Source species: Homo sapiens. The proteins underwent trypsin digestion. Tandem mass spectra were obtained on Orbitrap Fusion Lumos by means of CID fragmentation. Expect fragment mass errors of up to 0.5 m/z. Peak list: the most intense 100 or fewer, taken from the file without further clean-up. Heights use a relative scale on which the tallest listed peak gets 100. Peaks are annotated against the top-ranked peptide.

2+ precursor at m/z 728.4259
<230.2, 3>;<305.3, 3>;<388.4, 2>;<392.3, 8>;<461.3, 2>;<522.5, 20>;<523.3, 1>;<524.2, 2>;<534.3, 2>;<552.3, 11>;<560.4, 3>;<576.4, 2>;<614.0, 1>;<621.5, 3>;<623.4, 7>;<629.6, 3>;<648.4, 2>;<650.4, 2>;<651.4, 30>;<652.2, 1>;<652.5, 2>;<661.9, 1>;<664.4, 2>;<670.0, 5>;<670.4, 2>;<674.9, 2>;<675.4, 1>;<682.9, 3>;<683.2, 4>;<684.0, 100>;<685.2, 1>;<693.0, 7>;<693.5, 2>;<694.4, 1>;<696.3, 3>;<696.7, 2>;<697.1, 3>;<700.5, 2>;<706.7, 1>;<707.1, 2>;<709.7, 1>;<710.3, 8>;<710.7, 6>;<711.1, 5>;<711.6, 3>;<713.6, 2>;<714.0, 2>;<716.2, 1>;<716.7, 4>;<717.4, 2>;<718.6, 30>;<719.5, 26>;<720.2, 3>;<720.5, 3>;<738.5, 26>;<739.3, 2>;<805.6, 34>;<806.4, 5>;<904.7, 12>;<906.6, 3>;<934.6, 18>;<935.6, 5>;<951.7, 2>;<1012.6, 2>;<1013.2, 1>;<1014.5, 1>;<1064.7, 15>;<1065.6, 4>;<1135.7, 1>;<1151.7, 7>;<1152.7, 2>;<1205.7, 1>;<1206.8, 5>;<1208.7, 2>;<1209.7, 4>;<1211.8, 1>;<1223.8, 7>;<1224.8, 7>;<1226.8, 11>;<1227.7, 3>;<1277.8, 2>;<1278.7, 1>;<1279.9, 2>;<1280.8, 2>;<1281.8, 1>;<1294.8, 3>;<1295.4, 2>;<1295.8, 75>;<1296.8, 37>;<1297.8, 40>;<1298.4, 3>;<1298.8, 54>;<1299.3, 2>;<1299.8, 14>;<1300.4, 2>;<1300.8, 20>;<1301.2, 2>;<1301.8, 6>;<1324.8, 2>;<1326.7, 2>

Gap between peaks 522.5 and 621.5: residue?
The spacing of 99.0 matches valine (V), whose residue mass is 99.1.

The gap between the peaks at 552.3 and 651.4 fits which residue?
Between the peaks lies a gap of 99.1, matching valine (V), for which the residue mass is 99.1.

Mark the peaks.
y2 522.5
y3 621.5
y4 718.6
y5 805.6
y6 904.7
y7 1064.7
b1 392.3
b2 552.3
b3 651.4
b4 738.5
b6 934.6
b7++ 684.0
a3 623.4
a6 906.6
y2 iso1 523.3
b4 iso1 739.3
y5 iso1 806.4
b6 iso1 935.6
y7 iso1 1065.6

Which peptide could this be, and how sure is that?
#1 [+304.2071]-SC[+57.0215]VSPVK[+304.2071]A (confidence 0.99)